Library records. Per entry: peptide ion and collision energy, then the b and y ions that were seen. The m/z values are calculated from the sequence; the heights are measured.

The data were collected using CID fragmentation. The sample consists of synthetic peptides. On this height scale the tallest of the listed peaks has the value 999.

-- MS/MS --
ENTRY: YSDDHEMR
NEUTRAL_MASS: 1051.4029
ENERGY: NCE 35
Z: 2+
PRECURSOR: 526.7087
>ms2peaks
175.119 -> I=100 y1
251.103 -> I=160 b2
286.634 -> I=110 y4^2
306.159 -> I=240 y2
344.148 -> I=230 y5^2
366.130 -> I=60 b3
374.133 -> I=10 b6^2
401.661 -> I=679 y6^2
435.202 -> I=370 y3
439.653 -> I=90 b7^2
445.177 -> I=999 y7^2
481.157 -> I=280 b4
572.261 -> I=490 y4
618.215 -> I=180 b5
687.288 -> I=290 y5
747.258 -> I=190 b6
802.315 -> I=500 y6
878.299 -> I=130 b7
889.347 -> I=200 y7

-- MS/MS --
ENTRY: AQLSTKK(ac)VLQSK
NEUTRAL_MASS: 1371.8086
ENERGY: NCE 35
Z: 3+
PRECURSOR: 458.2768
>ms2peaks
200.103 -> I=110 b2
313.187 -> I=40 b3
372.734 -> I=10 y6^2
400.219 -> I=10 b4
436.782 -> I=20 y7^2
449.771 -> I=30 b8^2
475.287 -> I=30 y4
487.306 -> I=30 y8^2
530.822 -> I=270 y9^2
574.356 -> I=20 y5
587.364 -> I=999 y10^2
651.393 -> I=10 y11^2

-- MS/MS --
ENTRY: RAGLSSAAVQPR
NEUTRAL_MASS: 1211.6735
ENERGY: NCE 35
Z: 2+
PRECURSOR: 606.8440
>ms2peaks
175.119 -> I=30 y1
228.146 -> I=30 b2
272.172 -> I=210 y2
285.167 -> I=30 b3
322.180 -> I=40 b7^2
357.698 -> I=50 b8^2
364.706 -> I=70 y7^2
398.251 -> I=70 b4
400.230 -> I=70 y3
407.233 -> I=20 b9^2
408.222 -> I=10 y8^2
464.764 -> I=10 y9^2
485.283 -> I=40 b5
493.275 -> I=20 y10^2
499.299 -> I=70 y4
519.788 -> I=30 b11^2
528.793 -> I=20 y11^2
570.336 -> I=120 y5
572.315 -> I=70 b6
641.373 -> I=100 y6
643.352 -> I=120 b7
714.389 -> I=390 b8
728.405 -> I=140 y7
813.458 -> I=460 b9
815.437 -> I=200 y8
928.521 -> I=30 y9
941.516 -> I=999 b10
985.543 -> I=230 y10
1038.569 -> I=70 b11
1056.580 -> I=460 y11

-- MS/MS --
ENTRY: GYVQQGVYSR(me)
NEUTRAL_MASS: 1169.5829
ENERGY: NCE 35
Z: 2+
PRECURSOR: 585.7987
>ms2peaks
189.135 -> I=50 y1
221.092 -> I=120 b2
276.167 -> I=160 y2
298.164 -> I=20 y5^2
320.160 -> I=270 b3
426.222 -> I=300 y7^2
439.230 -> I=609 y3
448.219 -> I=120 b4
475.756 -> I=649 y8^2
538.298 -> I=80 y4
557.288 -> I=90 y9^2
576.278 -> I=999 b5
595.320 -> I=799 y5
633.299 -> I=50 b6
723.378 -> I=589 y6
732.367 -> I=330 b7
851.437 -> I=490 y7
895.431 -> I=150 b8
950.505 -> I=70 y8
982.463 -> I=70 b9

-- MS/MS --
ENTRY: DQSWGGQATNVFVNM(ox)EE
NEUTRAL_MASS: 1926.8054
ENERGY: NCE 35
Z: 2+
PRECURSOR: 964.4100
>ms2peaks
277.103 -> I=20 y2
331.125 -> I=31 b3
424.138 -> I=92 y3
517.204 -> I=51 b4
538.181 -> I=540 y4
574.226 -> I=153 b5
631.247 -> I=31 b6
637.250 -> I=245 y5
759.306 -> I=133 b7
784.318 -> I=999 y6
830.343 -> I=235 b8
883.387 -> I=265 y7
931.390 -> I=204 b9
997.430 -> I=235 y8
1045.433 -> I=255 b10
1098.477 -> I=265 y9
1144.502 -> I=948 b11
1169.514 -> I=194 y10
1291.570 -> I=275 b12
1297.573 -> I=31 y11
1354.594 -> I=224 y12
1390.639 -> I=662 b13
1411.616 -> I=204 y13
1504.682 -> I=61 b14
1597.695 -> I=122 y14
1651.717 -> I=82 b15
1684.727 -> I=10 y15

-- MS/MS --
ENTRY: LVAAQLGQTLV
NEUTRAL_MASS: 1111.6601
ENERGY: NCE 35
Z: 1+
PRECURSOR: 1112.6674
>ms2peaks
483.293 -> I=30 b5
517.298 -> I=20 y5
596.377 -> I=170 b6
630.382 -> I=90 y6
653.398 -> I=50 b7
758.441 -> I=60 y7
781.457 -> I=240 b8
829.478 -> I=70 y8
882.504 -> I=500 b9
900.515 -> I=90 y9
995.588 -> I=999 b10

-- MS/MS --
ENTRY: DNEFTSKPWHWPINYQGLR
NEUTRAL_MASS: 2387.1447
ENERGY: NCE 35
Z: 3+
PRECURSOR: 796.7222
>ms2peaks
230.077 -> I=10 b2
345.224 -> I=10 y3
359.120 -> I=60 b3
473.283 -> I=20 y4
480.767 -> I=60 y8^2
506.188 -> I=30 b4
573.806 -> I=120 y9^2
607.236 -> I=110 b5
621.781 -> I=210 b10^2
636.346 -> I=50 y5
642.336 -> I=50 y10^2
694.268 -> I=10 b6
714.820 -> I=430 b11^2
735.375 -> I=40 y11^2
750.389 -> I=100 y6
763.347 -> I=20 b12^2
783.902 -> I=210 y12^2
819.889 -> I=10 b13^2
822.363 -> I=40 b7
847.949 -> I=60 y13^2
863.473 -> I=50 y7
876.910 -> I=20 b14^2
891.465 -> I=140 y14^2
941.989 -> I=280 y15^2
958.442 -> I=10 b15^2
960.526 -> I=999 y8
1015.523 -> I=220 y16^2
1080.045 -> I=70 y17^2
1105.495 -> I=20 b9
1137.066 -> I=20 y18^2
1146.605 -> I=120 y9
1242.554 -> I=90 b10
1428.633 -> I=20 b11